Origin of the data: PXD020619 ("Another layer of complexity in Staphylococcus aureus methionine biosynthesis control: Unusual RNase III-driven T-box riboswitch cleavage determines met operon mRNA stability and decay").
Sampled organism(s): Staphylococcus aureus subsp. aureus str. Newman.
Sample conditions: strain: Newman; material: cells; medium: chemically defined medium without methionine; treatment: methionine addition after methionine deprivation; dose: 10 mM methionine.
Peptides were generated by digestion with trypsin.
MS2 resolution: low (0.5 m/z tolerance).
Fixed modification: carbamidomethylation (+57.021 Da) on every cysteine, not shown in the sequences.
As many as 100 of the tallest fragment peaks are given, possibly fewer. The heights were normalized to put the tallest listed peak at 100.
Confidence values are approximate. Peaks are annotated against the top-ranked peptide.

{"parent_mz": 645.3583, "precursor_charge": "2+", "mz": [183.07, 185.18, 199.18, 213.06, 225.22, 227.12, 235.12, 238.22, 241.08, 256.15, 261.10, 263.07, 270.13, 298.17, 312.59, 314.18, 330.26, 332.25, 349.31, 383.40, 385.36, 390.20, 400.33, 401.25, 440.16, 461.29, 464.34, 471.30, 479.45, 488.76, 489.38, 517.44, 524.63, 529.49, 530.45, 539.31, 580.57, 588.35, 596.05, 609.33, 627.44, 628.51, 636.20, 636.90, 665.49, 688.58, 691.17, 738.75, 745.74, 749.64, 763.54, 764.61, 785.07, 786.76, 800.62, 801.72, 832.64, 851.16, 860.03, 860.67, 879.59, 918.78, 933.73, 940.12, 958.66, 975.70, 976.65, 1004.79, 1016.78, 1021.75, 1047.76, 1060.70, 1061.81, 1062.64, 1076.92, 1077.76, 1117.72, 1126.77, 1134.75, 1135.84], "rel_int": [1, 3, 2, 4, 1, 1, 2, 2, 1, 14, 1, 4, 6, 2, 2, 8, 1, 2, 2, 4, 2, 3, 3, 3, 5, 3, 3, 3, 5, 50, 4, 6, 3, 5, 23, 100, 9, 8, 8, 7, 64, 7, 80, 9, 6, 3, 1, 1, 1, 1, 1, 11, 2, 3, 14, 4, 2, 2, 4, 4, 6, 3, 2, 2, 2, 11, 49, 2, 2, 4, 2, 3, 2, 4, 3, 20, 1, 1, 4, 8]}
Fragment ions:
- 400.33: y3
- 529.49: y4
- 665.49: y5
- 764.61: y6
- 879.59: y7
- 976.65: y8
- 488.76: y8++
- 1077.76: y9
- 539.31: y9++
- 596.05: y10++
- 314.18: b3
- 1135.84: b10
- 1060.70: y9-NH3
- 530.45: y9-H2O++
- 185.18: a2
- 636.20: precursor-H2O++
- 1061.81: y9-NH3 iso1
Likeliest peptide: VITPDVK[Label:13C(6)15N(2)]ENMK[Label:13C(6)15N(2)]
Probability: 99%
Mods: a heavy SILAC label on K7 and a heavy SILAC label on K11
Elemental formula: C43[13C]12H96N10[15N]4O18S
Calculated monoisotopic mass: 1288.7032 Da
Precursor mass error: -0.9 ppm
Explained intensity: 58%
Cleavages seen: 9 of 10
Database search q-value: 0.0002
Protein match: Ketol-acid reductoisomerase (NADP(+)) (ilvC, A6QIQ2)
Residues: 265-275
Precursor neutral mass: 1288.702 Da